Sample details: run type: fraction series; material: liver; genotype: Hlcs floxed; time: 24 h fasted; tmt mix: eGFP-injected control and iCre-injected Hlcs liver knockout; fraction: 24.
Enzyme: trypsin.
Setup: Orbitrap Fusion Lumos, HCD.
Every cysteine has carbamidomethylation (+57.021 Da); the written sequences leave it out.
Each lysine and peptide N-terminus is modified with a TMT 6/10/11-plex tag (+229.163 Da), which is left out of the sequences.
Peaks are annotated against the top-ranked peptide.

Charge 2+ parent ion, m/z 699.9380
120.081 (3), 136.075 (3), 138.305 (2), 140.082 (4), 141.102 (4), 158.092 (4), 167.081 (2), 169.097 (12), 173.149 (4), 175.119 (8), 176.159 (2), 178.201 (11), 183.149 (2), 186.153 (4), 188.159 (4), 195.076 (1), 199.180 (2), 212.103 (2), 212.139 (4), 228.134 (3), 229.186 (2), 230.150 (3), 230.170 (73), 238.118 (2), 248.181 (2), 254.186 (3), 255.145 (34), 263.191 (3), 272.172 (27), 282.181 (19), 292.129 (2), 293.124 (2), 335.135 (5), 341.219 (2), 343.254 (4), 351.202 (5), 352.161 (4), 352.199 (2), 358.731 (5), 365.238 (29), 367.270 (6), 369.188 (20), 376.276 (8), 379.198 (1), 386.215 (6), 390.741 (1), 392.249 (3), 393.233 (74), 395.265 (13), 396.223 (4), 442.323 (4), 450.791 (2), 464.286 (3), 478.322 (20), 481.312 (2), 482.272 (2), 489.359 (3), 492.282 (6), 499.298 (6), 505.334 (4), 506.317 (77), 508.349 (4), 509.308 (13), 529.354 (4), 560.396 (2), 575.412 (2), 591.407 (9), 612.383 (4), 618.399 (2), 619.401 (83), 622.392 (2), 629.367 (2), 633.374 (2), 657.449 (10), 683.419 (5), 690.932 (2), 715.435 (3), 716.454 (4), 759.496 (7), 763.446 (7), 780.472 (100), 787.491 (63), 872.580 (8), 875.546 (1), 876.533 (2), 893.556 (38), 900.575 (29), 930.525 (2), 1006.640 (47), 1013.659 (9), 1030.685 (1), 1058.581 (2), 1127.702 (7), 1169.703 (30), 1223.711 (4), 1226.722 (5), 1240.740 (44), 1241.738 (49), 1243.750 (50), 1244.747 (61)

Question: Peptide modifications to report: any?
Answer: No reportable modification.

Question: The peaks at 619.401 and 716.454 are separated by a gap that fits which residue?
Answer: Peak-to-peak difference 97.053; matches proline (P), residue mass 97.053.

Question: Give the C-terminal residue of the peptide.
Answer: Arginine (R)

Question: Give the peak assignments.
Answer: 175.119 -> y1; 272.172 -> y2; 386.215 -> y3; 499.298 -> y4; 612.383 -> y5; 683.419 -> y6; 780.472 -> y7; 390.741 -> y7^2+; 893.556 -> y8; 1006.640 -> y9; 393.233 -> b1; 506.317 -> b2; 619.401 -> b3; 716.454 -> b4; 787.491 -> b5; 900.575 -> b6; 1013.659 -> b7; 1127.702 -> b8; 158.092 -> y1-17; 255.145 -> y2-17; 369.188 -> y3-17; 482.272 -> y4-17; 763.446 -> y7-17; 876.533 -> y8-17; 365.238 -> a1; 478.322 -> a2; 591.407 -> a3; 759.496 -> a5; 872.580 -> a6; 690.932 -> parent-18^2+; 141.102 -> int PA-28; 169.097 -> int PA; 212.103 -> int NP; 228.134 -> int LN; 282.181 -> int LPA; 341.219 -> int ILN; 395.265 -> int LLPA; 509.308 -> int PAILN; 136.075 -> Y immonium; 230.170 -> tag ion

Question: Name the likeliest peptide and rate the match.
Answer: YLLPAILNPR - 99%

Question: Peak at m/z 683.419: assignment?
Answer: The ion observed at m/z 683.419 is y6. It represents the last 6 residues (AILNPR), charge 1+.

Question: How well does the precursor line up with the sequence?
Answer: The mass error is +1.2 ppm, as the calculated m/z is 699.9372.